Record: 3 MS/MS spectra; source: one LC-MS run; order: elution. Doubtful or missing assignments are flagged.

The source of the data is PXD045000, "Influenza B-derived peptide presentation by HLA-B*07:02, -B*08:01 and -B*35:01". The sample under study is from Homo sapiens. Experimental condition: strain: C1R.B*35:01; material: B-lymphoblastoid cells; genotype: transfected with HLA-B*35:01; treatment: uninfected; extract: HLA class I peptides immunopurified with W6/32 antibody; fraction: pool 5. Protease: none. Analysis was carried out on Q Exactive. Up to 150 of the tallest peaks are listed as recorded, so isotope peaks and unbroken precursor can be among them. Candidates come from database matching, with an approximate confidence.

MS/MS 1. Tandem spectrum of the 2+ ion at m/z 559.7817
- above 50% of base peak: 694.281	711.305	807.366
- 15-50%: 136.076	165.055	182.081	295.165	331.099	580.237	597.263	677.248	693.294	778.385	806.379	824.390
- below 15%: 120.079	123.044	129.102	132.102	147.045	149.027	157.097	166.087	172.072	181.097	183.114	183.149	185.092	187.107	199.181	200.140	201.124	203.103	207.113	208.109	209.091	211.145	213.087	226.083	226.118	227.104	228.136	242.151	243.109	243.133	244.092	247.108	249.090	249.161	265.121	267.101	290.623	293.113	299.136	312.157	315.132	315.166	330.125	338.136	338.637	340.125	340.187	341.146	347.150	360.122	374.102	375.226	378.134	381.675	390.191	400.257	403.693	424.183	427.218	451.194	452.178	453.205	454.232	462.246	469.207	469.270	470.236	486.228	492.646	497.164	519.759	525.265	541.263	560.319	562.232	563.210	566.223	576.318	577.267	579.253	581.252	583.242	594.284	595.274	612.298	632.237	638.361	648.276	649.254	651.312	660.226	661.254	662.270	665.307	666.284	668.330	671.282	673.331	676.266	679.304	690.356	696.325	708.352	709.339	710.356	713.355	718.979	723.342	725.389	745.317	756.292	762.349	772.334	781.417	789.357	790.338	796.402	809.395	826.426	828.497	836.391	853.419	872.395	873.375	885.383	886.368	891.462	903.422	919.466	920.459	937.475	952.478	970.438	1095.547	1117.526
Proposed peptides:
- QPENQNLLY	0.95
Identified fragments: b6 = 711.305, b7-17 = 807.366, b6-17 = 694.281, y1 = 182.081, b7 = 824.390, b5 = 597.263, imm(Y) = 136.076, b7-18 = 806.379, b6-18 = 693.294, b5-17 = 580.237, y2 = 295.165, b4 = 469.207, b4-17 = 452.178, b8-18 = 919.466, b5-18 = 579.253, b8 = 937.475, EN-18 internal = 226.083, NQNL internal = 470.236, b2-17 = 209.091, PEN internal = 341.146, NQ internal = 243.109, b4-18 = 451.194, b3-17 = 338.136, NL-28 internal = 200.140, NL internal = 228.136, PE internal = 227.104, b2-18 = 208.109, EN internal = 244.092, b2 = 226.118

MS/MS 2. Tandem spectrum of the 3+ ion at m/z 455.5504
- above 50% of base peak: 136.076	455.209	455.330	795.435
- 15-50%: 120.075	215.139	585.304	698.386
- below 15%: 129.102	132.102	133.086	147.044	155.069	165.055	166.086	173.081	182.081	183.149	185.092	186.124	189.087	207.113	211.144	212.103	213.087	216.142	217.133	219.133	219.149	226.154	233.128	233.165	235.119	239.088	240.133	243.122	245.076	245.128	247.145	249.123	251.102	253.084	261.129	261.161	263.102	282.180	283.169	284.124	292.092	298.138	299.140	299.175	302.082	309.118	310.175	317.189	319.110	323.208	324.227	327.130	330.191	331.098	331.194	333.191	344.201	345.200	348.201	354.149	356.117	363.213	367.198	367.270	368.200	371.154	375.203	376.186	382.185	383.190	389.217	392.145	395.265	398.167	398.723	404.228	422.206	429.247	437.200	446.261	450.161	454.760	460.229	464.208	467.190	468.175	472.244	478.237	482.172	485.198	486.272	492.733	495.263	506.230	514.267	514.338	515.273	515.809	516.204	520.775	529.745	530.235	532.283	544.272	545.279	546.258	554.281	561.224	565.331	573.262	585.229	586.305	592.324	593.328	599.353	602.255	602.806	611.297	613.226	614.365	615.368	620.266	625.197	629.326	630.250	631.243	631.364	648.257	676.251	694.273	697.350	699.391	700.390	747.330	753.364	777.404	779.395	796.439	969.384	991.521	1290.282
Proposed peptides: not identified

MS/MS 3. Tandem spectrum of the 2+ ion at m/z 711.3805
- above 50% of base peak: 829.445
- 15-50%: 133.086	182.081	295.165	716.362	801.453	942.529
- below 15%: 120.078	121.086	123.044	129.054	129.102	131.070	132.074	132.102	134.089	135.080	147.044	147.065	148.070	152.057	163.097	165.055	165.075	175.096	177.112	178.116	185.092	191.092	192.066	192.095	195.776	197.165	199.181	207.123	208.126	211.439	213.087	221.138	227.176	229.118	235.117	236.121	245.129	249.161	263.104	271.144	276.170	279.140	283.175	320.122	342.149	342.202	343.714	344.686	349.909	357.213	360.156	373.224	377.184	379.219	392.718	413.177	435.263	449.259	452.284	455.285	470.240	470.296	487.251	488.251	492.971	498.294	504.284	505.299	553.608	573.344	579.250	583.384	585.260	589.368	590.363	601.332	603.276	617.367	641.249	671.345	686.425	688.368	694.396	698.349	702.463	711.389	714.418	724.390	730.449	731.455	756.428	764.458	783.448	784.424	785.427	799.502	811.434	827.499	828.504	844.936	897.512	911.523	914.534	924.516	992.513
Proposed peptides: not identified